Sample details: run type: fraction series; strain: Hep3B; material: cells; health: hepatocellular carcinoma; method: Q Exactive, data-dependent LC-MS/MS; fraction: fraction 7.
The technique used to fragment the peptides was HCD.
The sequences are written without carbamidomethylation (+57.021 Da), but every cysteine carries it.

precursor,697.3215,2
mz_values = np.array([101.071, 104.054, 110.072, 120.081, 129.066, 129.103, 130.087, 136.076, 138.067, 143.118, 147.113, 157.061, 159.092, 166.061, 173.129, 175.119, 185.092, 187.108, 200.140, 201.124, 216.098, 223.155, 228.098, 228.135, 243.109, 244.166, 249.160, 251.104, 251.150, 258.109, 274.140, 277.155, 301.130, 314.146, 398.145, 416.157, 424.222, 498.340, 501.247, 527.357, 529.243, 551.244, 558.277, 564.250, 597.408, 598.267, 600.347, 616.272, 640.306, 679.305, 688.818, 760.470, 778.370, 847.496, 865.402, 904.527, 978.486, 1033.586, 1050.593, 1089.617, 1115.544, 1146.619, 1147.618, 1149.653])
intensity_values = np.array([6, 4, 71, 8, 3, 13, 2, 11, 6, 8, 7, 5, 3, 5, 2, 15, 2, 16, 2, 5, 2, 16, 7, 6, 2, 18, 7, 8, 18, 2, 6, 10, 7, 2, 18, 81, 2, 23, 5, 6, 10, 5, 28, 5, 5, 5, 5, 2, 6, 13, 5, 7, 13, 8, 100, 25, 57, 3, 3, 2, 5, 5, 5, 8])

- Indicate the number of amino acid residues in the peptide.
  A total of 11 residues.

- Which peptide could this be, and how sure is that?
  DYHISVQNMMR
How sure: high

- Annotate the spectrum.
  {"Imm-Q": 101.071, "Imm-M": 104.054, "Imm-H": 110.072, "Imm-Y": 136.076, "IS-CO internal": 173.129, "y(1)": 175.119, "SV internal": 187.108, "VQ-CO internal": 200.140, "IS internal": 201.124, "HI-CO internal": 223.155, "VQ internal": 228.135, "QN internal": 243.109, "a(2)": 251.104, "HI internal": 251.150, "YH internal": 301.130, "b(3)-H2O": 398.145, "b(3)": 416.157, "a(4)": 501.247, "b(4)": 529.243, "y(4)": 551.244, "y(9)++": 558.277, "b(5)-H2O": 598.267, "b(5)": 616.272, "y(5)": 679.305, "y(6)": 778.370, "y(7)": 865.402, "y(8)": 978.486, "y(9)": 1115.544}

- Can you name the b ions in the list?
  b3, b4 and b5.

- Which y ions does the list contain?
  y1, y4, y5, y6, y7, y8 and y9.

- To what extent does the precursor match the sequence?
  Theoretical m/z 697.3212; mass error +0.4 ppm.

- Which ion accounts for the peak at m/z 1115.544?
  You are looking at y(9) at m/z 1115.544, which corresponds to the last 9 residues (HISVQNMMR), charge 1+.